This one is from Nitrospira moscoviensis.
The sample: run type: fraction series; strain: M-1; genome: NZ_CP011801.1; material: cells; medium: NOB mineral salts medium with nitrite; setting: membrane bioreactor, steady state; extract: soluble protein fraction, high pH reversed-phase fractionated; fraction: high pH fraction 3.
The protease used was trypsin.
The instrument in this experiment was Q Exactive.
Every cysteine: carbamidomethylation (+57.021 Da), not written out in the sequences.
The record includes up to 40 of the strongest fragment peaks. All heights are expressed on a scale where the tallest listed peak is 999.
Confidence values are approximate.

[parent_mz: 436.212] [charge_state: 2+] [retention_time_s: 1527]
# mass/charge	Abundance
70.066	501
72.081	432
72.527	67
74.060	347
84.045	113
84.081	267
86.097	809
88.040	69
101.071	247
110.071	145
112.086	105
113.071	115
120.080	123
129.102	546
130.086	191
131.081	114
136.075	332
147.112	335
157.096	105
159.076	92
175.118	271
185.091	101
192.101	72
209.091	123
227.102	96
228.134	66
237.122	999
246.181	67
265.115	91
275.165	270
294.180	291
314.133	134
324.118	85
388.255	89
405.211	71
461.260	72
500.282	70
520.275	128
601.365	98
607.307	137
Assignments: 70.066: P immonium, 74.060: a1, 84.045: E-H2O immonium, 84.081: K-NH3 immonium, 120.080: F immonium, 129.102: y1-H2O, 130.086: y1-NH3, 136.075: Y immonium, 147.112: y1, 157.096: int SP-CO, 185.091: int SP, 209.091: int PE-H2O, 227.102: int PE, 237.122: a2, 265.115: b2, 294.180: y2, 314.133: int SPE, 405.211: y3-H2O, 520.275: y4, 607.307: y5
Putative IDs: {"TYSPEFK": "98%"}
Modified residues: none
Molecular formula: C41H58N8O13
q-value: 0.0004
Organism: Nitrospira moscoviensis
Precursor neutral mass: 870.409 Da
Order not fixed by the main ion series: T1-Y2, P4-E5